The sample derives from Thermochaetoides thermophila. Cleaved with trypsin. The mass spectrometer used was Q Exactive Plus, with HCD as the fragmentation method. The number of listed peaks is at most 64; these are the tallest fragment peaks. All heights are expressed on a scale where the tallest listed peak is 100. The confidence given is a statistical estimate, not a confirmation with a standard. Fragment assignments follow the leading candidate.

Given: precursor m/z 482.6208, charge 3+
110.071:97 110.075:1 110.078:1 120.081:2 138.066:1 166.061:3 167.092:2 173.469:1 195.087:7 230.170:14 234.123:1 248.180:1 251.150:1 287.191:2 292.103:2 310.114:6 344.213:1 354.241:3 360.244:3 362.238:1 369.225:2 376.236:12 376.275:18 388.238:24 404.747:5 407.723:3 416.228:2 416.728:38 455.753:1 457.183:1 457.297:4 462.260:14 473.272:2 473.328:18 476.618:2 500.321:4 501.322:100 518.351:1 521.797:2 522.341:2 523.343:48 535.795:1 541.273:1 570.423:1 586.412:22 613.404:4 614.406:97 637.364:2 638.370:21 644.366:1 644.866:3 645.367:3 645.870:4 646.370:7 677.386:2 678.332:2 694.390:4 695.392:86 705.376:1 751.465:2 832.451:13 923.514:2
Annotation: 376.28 = y1 +K(+229.16), 523.34 = y2 +F, 638.37 = y3 +D, 695.39 = y4 +G, 832.45 = y5 +H, 416.73 = y5(2+), 473.27 = y6(2+) +I, 287.19 = b1 +(+229.16)-G, 388.24 = b2 +T, 501.32 = b3 +L, 614.41 = b4 +I, 751.47 = b5 +H, 376.24 = b5(2+), 404.75 = b6(2+) +G, 923.51 = b7 +D, 462.26 = b7(2+), 535.80 = b8(2+) +F, 677.39 = y4-H2O, 407.72 = y5-H2O(2+), 360.24 = a2, 473.33 = a3, 586.41 = a4, 476.62 = precursor-H2O(3+), 167.09 = int. HG-CO, 195.09 = int. HG, 251.15 = int. IH, 310.11 = int. HGD, 457.18 = int. HGDF, 110.07 = H immonium, 120.08 = F immonium, 230.17 = tag ion
Top candidate: (+229.16)-GTLIHGDFK(+229.16) (confidence 99%)
Modified residues: a TMT 6/10/11-plex tag on the N-terminus and a TMT 6/10/11-plex tag on K9 | Molecular formula: C61[13C]8H110N14[15N]2O17 | Monoisotopic mass: 1444.8444 Da | Precursor error: -2.6 ppm | Matched intensity: 91% | Bonds covered: 8 of 8 | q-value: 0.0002 | From protein: Aminoglycoside phosphotransferase domain-containing protein (CTHT_0003060, G0RZI3) | Position in protein: 213-221